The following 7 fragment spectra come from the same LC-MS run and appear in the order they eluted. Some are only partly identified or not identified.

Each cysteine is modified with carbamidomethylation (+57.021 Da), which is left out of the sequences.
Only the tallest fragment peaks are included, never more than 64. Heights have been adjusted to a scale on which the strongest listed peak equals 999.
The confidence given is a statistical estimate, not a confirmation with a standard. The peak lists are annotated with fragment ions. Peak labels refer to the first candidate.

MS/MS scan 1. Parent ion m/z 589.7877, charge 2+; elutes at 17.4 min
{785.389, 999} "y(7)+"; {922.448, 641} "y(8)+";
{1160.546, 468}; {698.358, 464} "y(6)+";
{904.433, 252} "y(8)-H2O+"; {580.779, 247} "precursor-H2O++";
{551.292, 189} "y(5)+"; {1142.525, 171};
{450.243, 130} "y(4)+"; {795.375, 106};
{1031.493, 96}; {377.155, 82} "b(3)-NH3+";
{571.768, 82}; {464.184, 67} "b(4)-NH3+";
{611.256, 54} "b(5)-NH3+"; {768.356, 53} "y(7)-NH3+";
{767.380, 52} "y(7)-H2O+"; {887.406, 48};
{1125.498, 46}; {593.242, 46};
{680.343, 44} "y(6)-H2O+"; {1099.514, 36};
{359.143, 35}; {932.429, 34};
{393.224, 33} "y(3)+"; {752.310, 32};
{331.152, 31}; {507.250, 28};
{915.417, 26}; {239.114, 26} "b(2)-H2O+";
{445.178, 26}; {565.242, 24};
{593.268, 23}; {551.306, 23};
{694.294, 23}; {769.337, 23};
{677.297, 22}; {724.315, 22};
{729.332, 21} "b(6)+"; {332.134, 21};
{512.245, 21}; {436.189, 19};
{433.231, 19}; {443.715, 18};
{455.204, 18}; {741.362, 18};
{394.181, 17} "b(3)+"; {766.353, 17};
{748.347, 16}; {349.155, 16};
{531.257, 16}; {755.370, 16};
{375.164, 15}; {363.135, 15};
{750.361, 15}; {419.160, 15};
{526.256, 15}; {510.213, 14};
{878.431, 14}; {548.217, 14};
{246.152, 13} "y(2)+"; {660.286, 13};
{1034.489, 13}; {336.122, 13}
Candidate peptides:
  QQHSFTGFAR (confidence 99%)
Modifications: none | Theoretical neutral mass: 1177.5629 Da | Bonds covered: 7 of 9 | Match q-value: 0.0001 | Observed mass: 1177.561 Da

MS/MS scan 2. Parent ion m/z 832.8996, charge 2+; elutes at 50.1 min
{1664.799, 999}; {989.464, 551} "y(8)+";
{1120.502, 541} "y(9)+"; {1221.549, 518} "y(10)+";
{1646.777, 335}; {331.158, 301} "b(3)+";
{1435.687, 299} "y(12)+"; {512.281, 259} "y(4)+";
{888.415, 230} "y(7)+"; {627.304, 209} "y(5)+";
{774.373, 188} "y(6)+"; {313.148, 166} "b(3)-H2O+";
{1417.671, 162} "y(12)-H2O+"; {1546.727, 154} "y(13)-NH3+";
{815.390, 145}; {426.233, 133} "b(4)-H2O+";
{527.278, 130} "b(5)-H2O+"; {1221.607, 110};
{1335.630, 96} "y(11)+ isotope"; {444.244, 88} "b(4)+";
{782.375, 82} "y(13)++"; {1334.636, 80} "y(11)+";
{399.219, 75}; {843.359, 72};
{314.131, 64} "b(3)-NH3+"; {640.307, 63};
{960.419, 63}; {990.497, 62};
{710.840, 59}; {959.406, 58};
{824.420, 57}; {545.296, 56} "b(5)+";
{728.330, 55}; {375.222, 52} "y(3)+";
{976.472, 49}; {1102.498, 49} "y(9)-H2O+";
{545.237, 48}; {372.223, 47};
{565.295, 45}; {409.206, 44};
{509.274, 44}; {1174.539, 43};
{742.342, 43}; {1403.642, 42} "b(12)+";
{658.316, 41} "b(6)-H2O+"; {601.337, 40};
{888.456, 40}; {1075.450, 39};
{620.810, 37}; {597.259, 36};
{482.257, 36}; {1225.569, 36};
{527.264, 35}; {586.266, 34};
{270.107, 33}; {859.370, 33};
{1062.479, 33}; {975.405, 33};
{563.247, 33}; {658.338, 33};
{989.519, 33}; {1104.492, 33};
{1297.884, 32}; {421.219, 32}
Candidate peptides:
  TQTLTMTNFDHLDK (confidence 99%)
Modifications: none | Theoretical neutral mass: 1663.7876 Da | Bonds covered: 12 of 13 | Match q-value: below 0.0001 | Protein match: Intelectin 1 (LOC116040417, A0A8C9ZZQ2) | Observed mass: 1663.785 Da

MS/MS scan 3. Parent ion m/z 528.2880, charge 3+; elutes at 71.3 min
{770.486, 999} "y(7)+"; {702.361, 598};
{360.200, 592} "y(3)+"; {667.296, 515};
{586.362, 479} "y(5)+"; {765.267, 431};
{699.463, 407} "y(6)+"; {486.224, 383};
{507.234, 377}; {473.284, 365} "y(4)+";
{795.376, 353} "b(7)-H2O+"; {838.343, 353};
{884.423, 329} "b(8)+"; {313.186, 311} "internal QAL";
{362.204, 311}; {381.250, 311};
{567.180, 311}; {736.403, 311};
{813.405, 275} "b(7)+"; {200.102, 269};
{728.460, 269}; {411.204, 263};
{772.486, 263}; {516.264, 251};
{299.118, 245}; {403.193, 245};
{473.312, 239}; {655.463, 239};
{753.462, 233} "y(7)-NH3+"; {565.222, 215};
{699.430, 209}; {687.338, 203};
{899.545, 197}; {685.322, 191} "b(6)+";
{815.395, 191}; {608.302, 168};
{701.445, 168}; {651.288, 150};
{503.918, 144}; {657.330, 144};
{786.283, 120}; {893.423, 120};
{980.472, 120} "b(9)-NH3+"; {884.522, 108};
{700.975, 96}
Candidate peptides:
  KGESPWQALLLNAR (confidence 90%)
Modifications: none | Theoretical neutral mass: 1581.8627 Da | Bonds covered: 6 of 13 | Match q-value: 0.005 | Protein match: Vitamin K-dependent protein C (proca, A0A8D0DA36) | Observed mass: 1581.842 Da

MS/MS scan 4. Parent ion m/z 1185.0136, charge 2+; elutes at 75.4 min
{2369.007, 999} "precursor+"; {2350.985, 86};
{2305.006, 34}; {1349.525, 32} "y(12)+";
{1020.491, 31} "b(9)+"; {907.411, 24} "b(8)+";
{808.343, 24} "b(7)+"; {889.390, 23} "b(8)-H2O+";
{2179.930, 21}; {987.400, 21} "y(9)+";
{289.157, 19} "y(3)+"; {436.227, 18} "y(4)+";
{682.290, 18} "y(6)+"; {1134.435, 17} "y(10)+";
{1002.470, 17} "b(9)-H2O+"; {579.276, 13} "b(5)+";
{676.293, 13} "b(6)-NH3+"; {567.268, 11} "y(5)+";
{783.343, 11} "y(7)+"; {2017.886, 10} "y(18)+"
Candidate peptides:
  TSYNLNDVLSQM[+15.9949]GM[+15.9949]TDMFGGR (confidence 99%)
Modifications: oxidation on M12 and oxidation on M14 | Theoretical neutral mass: 2368.0134 Da | Bonds covered: 12 of 20 | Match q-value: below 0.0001 | Observed mass: 2368.013 Da

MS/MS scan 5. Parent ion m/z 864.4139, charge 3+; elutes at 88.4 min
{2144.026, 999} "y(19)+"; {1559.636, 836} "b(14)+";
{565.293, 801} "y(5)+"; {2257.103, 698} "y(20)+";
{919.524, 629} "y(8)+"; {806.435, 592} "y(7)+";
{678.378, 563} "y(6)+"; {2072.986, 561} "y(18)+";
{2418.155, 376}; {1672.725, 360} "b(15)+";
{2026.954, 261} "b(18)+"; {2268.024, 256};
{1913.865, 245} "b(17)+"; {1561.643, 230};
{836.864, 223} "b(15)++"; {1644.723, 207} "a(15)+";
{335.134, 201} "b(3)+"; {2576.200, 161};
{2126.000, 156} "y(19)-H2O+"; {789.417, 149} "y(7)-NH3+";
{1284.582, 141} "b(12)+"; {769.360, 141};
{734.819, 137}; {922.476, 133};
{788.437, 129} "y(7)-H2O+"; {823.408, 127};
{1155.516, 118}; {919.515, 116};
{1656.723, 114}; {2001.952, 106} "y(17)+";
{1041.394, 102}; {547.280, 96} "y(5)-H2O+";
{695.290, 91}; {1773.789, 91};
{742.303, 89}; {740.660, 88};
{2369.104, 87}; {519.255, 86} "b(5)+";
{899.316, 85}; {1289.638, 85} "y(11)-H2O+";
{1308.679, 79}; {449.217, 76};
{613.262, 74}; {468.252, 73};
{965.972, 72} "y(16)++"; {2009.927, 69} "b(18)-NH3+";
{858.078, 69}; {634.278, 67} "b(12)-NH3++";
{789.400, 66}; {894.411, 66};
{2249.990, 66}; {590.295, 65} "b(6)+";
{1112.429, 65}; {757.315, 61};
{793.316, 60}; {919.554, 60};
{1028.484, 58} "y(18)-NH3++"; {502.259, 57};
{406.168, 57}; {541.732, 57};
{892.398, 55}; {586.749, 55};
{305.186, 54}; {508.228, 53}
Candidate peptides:
  GNYLAAADHELECDILQLPYTGK (confidence 99%)
Modifications: only the fixed ones | Theoretical neutral mass: 2590.2374 Da | Bonds covered: 11 of 22 | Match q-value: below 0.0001 | Protein match: Serpin peptidase inhibitor, clade D (heparin cofactor), member 1 (serpind1, A0A8C9XFF1) | Observed mass: 2590.220 Da

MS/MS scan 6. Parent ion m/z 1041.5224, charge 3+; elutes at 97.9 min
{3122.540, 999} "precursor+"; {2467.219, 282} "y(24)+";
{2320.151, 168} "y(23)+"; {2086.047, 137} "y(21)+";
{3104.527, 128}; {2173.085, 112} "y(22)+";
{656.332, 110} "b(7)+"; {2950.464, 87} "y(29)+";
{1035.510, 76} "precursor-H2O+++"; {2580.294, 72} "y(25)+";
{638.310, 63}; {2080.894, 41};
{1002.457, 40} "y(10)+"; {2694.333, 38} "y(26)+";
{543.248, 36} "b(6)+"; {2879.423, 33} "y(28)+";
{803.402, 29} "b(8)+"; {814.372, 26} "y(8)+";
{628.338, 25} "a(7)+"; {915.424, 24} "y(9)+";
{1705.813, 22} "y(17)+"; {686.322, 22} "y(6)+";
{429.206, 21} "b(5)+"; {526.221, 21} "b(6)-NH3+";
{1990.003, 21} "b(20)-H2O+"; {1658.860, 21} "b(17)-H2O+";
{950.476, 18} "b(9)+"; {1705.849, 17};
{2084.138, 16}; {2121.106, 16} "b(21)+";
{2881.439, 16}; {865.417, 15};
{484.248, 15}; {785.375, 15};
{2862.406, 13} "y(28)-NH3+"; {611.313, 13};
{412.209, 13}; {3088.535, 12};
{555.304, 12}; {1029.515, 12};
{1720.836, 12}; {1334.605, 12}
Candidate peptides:
  TAAGQNIFFSPLGISTALSMLSTGASGETHR (confidence 90%)
Modifications: none | Theoretical neutral mass: 3121.5502 Da | Bonds covered: 13 of 30 | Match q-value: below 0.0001 | Protein match: Serpin domain-containing protein (A0A8C9YKK6) | Observed mass: 3121.545 Da

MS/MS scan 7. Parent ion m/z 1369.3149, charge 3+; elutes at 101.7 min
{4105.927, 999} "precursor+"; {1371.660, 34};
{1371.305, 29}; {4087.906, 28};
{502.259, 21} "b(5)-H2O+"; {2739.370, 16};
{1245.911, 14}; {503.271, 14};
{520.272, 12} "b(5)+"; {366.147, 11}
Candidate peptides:
  ASLTFPVIPSSSETVIHVDEVDATIQMM[+15.9949]LYTDDSYSK (confidence 30%)
  ASLTFPVIPSSSETVIHVDEVDATIQM[+15.9949]MLYTDDSYSK (confidence 30%)
The peaks do not settle the modification site.
Observed mass: 4104.923 Da

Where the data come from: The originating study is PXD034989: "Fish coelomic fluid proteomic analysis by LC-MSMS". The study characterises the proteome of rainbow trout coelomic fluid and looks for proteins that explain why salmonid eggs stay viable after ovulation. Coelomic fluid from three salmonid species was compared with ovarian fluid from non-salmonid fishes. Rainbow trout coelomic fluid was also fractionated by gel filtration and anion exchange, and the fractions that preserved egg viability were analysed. Digest: trypsin. The peptides were measured on timsTOF Pro.